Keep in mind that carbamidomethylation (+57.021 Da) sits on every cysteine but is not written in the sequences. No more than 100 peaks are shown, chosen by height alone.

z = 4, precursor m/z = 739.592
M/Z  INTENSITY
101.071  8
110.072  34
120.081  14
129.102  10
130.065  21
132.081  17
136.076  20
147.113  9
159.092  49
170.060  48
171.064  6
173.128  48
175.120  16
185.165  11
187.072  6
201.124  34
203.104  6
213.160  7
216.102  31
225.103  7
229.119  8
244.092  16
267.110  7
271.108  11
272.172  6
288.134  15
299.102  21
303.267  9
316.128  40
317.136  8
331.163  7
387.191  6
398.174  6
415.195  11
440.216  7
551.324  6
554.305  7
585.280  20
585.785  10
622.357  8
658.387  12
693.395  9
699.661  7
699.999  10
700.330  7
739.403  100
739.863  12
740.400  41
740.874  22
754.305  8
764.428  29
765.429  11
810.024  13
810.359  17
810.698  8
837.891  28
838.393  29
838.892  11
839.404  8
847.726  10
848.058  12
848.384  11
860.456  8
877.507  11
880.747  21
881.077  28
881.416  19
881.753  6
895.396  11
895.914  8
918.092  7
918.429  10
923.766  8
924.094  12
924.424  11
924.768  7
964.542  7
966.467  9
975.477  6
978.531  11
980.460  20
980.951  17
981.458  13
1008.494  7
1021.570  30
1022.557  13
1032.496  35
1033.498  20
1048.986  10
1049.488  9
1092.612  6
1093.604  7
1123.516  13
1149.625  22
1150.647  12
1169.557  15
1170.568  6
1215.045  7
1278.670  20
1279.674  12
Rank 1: WEVISDEHGIDPTGSYHGDSDLQLER
Probability: 99%
PTMs: none; Molecular formula: C127H187N35O47; Intensity explained: 41%; Precursor neutral mass: 2954.339 Da
Identified fragments: 101.071 Imm-Q, 110.072 Imm-H, 136.076 Imm-Y, 159.092 Imm-W, 175.120 y1, 288.134 a2, 316.128 b2, 415.195 b3, 585.280 y10++, 585.785 y10++ 13C, 658.387 y5, 699.661 y19+++, 699.999 y19+++ 13C, 700.330 y19+++ 13C2, 810.024 y22+++, 810.359 y22+++ 13C, 810.698 y22+++ 13C2, 837.891 y15++, 838.393 y15++ 13C, 838.892 y15++ 13C2, 847.726 y23+++, 848.058 y23+++ 13C, 860.456 y7, 880.747 y24+++, 881.077 y24+++ 13C, 881.416 y24+++ 13C2, 881.753 y24+++ 13C3, 895.396 y16++, 923.766 y25+++, 924.094 y25+++ 13C, 924.424 y25+++ 13C2, 975.477 y8, 980.460 y18++, 1032.496 y9, 1033.498 y9 13C, 1048.986 y19++, 1049.488 y19++ 13C, 1169.557 y10, 1170.568 y10 13C

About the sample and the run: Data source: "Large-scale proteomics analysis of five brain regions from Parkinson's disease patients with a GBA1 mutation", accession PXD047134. The sample under study is from Homo sapiens. Conditions of this sample: material: brain tissue; clinical group: idiopathic Parkinson's disease. Digestion of the proteins employed trypsin. Measured on Q Exactive HF (HCD).